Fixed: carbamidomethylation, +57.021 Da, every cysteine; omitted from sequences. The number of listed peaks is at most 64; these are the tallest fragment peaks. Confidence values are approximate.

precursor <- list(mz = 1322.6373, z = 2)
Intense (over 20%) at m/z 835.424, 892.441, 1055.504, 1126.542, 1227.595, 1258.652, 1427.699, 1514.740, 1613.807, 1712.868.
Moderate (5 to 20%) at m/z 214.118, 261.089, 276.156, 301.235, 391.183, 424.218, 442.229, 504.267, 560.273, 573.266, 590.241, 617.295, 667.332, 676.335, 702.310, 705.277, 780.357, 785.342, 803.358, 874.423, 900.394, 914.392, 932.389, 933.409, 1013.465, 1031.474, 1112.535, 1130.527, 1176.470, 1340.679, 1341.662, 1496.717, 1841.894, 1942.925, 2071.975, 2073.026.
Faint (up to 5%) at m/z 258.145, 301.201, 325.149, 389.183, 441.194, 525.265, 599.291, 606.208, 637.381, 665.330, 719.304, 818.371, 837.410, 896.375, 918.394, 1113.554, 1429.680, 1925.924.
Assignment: GGVLDMETEVVSSLTAYGPAYIDEK
Certainty: confident
Mods: none; Theoretical neutral mass: 2643.2626 Da; Precursor mass error: -1.0 ppm; Matched intensity: 79%; Cleavages seen: 19 of 24; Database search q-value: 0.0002; Source protein: Formate acetyltransferase (pflB, D8E078); Residues: 64-88
Assignments: {"b3": 214.12, "y2-H2O": 258.15, "int. ME": 261.09, "y2": 276.16, "int. AYGP": 389.18, "y3": 391.18, "b5-H2O": 424.22, "b5": 442.23, "y4": 504.27, "int. PAYID": 560.27, "b6": 573.27, "y5": 667.33, "b7": 702.31, "b8-H2O": 785.34, "b8": 803.36, "y7": 835.42, "y8-H2O": 874.42, "y8": 892.44, "b9-H2O": 914.39, "b9": 932.39, "b10-H2O": 1013.47, "b10": 1031.47, "y9": 1055.50, "b11-H2O": 1112.54, "y10": 1126.54, "b11": 1130.53, "y11": 1227.60, "y12": 1340.68, "y13": 1427.70, "y14-H2O": 1496.72, "y14": 1514.74, "y15": 1613.81, "y16": 1712.87, "y17": 1841.89, "y18-NH3": 1925.92, "y19": 2071.98}

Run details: The sample derives from Segatella baroniae B14. Experimental condition: strain: B14; material: cells; medium: M2-B. Peptides were generated by digestion with trypsin. Setup: Q Exactive HF, HCD.